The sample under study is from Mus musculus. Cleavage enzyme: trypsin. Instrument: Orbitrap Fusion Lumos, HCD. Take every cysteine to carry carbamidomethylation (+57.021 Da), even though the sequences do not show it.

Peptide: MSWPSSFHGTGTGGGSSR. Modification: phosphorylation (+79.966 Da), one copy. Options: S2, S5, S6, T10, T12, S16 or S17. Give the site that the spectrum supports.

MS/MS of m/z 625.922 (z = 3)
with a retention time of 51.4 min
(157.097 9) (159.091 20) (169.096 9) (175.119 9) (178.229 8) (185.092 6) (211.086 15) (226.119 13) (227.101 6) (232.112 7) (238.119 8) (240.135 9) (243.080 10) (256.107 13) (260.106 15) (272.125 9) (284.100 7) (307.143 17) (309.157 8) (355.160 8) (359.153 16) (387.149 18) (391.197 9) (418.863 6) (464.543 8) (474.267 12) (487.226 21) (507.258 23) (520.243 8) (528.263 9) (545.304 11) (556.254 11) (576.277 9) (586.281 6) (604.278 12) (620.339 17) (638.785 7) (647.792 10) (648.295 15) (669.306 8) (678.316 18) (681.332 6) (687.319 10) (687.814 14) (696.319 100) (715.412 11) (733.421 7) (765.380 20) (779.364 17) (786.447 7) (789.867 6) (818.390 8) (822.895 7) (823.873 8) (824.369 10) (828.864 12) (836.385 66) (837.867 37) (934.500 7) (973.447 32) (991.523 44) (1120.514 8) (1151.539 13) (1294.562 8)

y14^2 at 647.792 and y15^2 at 696.319 can be explained by S2 but not by S5. The assignment to S2 agrees with y14^2 at 647.792 and y15^2 at 696.319, while the assignment to S6 does not. The site that agrees with y15^2 at 696.319, y10 at 836.385 and y11 at 973.447 is S2 and not T10. It sits on S2: MS[+79.9663]WPSSFHGTGTGGGSSR.

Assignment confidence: 98%
Assigned peaks: 175.119 y1 +R | 520.243 y6 | 678.316 y8 +GT | 779.364 y9 +T | 836.385 y10 +G | 973.447 y11 +H | 487.226 y11^2 | 1120.514 y12 +F | 604.278 y13^2 +S | 647.792 y14^2 +S | 696.319 y15^2 +P | 638.785 y14-H2O^2 | 687.319 y15-H2O^2 | 823.873 y17-H3PO4^2 | 387.149 b3-H3PO4 | 157.097 internal PS-CO | 185.092 internal PS | 272.125 internal PSS | 556.254 internal PSSFH | 159.091 imm. W | 648.295 y14^2 M+1 | 824.369 y17-H3PO4^2 M+1